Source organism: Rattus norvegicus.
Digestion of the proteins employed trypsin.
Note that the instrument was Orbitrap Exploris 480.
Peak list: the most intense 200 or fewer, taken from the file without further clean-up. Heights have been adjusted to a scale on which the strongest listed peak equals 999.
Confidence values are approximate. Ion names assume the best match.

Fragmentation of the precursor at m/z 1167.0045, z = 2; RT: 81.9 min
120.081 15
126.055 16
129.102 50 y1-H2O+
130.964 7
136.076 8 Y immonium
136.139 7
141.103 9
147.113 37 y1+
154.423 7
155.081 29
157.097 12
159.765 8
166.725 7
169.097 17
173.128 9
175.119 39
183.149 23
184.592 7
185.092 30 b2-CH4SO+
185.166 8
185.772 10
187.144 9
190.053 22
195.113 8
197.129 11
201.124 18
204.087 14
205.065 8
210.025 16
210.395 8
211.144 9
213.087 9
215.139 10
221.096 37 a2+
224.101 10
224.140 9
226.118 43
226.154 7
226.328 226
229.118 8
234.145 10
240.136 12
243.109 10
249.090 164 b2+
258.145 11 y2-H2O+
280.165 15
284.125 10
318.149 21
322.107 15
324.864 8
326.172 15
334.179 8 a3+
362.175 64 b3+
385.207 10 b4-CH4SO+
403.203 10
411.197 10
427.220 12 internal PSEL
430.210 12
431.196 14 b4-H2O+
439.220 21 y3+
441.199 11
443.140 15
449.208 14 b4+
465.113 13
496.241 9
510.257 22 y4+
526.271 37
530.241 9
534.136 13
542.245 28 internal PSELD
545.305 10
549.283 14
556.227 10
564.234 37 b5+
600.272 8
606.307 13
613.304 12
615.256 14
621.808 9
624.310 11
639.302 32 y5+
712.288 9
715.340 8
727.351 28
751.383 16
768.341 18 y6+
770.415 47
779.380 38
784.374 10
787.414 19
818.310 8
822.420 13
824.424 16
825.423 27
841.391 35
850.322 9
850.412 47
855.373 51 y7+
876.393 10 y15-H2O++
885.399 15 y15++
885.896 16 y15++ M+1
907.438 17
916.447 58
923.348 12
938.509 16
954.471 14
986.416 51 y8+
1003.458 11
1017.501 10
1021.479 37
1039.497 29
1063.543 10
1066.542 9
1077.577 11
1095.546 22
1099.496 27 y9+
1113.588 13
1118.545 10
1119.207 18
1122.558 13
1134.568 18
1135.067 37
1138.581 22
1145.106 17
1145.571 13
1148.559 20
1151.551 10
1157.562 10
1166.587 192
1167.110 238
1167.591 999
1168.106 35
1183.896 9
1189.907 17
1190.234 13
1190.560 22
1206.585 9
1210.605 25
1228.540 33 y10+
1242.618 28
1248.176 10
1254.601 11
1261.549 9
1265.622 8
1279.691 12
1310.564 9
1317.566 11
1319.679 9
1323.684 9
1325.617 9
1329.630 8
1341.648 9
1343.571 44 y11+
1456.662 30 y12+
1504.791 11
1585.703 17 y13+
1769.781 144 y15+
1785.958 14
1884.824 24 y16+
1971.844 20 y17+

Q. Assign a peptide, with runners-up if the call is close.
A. M[Oxidation]TLSDPSELDELMSEEAYEK
Match probability: 0.99

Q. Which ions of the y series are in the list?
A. y1, y3, y4, y5, y6, y7, y8, y9, y10, y11, y12, y13, y15, y16 and y17.

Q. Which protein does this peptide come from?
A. Glycine cleavage system H protein, mitochondrial (Gcsh, Q5I0P2), residues 144 to 163 (not unique: other genes encoding it, 2).